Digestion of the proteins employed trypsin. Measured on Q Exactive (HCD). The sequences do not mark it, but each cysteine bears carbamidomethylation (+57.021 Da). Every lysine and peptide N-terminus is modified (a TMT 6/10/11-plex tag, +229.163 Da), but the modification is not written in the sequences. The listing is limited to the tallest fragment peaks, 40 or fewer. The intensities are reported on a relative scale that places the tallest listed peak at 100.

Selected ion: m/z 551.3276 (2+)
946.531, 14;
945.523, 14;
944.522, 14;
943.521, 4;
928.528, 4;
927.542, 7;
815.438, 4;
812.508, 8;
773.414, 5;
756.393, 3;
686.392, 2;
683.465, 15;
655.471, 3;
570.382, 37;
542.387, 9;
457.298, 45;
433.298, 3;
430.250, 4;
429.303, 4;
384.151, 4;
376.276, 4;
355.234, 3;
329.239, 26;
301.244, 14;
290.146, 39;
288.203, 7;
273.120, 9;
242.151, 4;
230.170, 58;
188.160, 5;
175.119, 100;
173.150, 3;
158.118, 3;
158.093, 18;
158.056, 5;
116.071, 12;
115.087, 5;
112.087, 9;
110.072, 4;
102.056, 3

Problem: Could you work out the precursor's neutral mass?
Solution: The value is 1100.641 Da, the product of (m/z − 1.00728) and 2.

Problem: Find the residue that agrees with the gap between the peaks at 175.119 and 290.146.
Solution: The gap equals 115.027 and corresponds to aspartate (D), which has a residue mass of 115.027.

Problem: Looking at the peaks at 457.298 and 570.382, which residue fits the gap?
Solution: The gap comes to 113.084. The residue that fits is leucine or isoleucine (L/I), residue mass 113.084.

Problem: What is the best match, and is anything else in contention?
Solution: VQLIEDR
How sure: very likely
Alternatives: VQILEDR, long shot

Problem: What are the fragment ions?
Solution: 175.119 y1+, 290.146 y2+, 773.414 y6+, 329.239 b1+, 457.298 b2+, 570.382 b3+, 683.465 b4+, 812.508 b5+, 927.542 b6+, 158.093 y1-NH3+, 273.120 y2-NH3+, 756.393 y6-NH3+, 301.244 a1+, 429.303 a2+, 542.387 a3+, 655.471 a4+, 242.151 int(QL), 355.234 int(QLI), 102.056 Imm-E, 112.087 Imm-R-NH3, 230.170 whole tag

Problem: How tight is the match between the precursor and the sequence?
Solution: That is an error of +1.3 ppm, since the calculated m/z is 551.3269.

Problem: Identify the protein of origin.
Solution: Spectrin beta chain, erythrocytic (Sptb, P15508), residues 1241 to 1247 (not unique: other genes encoding it, 1).

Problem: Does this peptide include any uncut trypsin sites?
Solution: None present.

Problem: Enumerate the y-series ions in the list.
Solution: y1, y2 and y6.